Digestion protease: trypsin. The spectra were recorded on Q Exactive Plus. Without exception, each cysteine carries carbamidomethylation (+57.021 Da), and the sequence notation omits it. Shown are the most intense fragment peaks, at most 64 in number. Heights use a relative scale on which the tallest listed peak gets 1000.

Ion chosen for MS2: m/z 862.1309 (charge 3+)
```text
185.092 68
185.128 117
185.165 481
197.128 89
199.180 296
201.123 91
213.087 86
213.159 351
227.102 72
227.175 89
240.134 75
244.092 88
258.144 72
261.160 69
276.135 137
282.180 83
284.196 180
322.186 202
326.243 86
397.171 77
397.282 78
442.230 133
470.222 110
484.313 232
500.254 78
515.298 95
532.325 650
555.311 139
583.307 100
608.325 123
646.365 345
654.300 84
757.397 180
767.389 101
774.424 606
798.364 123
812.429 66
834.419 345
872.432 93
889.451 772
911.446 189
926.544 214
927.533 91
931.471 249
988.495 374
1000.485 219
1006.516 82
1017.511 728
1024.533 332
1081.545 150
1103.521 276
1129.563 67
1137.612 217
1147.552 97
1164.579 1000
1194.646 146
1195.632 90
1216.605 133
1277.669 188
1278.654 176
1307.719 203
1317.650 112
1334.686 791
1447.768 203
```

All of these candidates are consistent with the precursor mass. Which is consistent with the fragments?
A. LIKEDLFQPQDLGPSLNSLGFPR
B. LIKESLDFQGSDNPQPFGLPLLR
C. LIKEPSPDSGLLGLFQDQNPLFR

Choose C, LIKEPSPDSGLLGLFQDQNPLFR. b and y ions matched in the spectrum: 2 for A, 2 for B and 15 for C.

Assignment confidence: 99%
Fragment matches: internal-PS (185.092), a2 (199.180), internal-PD (213.087), internal-EP (227.102), b2 (227.175), internal-KE-H2O (240.134), internal-QD (244.092), internal-KE (258.144), internal-LF (261.160), internal-FQ (276.135), b5-H2O^2+ (282.180), internal-GLL (284.196), y2 (322.186), internal-PSPD (397.171), internal-LLGL (397.282), internal-KEPS (442.230), internal-PDSGL (470.222), b4 (484.313), y8-H2O^2+ (500.254), y4-NH3 (515.298), y4 (532.325), internal-PDSGLL (583.307), y5 (646.365), y6-NH3 (757.397), y6 (774.424), y7-NH3 (872.432), y7 (889.451), y8-NH3 (1000.485), b10-H2O (1006.516), y8 (1017.511), b10 (1024.533), b11 (1137.612), y9-NH3 (1147.552), y9 (1164.579), y10 (1277.669), b13 (1307.719), y11-NH3 (1317.650), y11 (1334.686), y12 (1447.768)